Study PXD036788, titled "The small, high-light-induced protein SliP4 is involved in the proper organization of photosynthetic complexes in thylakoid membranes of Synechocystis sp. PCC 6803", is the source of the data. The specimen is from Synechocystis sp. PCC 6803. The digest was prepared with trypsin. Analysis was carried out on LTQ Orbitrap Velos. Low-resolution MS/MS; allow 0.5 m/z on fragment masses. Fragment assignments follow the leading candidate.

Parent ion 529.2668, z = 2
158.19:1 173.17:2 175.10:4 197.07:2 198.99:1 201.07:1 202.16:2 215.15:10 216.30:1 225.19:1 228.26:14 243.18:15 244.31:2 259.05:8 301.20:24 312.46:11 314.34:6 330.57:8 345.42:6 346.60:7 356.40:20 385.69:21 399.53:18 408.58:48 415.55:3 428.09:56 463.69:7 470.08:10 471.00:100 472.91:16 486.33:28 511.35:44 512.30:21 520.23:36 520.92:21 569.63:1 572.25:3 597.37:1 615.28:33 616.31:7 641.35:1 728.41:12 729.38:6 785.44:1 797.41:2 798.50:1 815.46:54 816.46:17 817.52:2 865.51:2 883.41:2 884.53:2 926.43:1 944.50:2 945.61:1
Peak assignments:
mz,ion
175.10,y1 +R
486.33,y4 +SSH
615.28,y5 +E
728.41,y6 +L
815.46,y7 +S
408.58,y7^2+
944.50,y8 +E
472.91,y8^2+
243.18,b2 +LE
572.25,b5 +SLE
883.41,b8 +SSH
797.41,y7-H2O
641.35,b6-H2O
865.51,b8-H2O
215.15,a2
520.23,p-H2O^2+
616.31,y5 13C
729.38,y6 13C
816.46,y7 13C
945.61,y8 13C
Match: LESLESSHR
Probability: 99%
PTMs: none
Theoretical neutral mass: 1056.5200 Da
Bond coverage: 6 of 8
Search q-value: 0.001
Organism: Synechocystis sp.
Observed mass: 1056.519 Da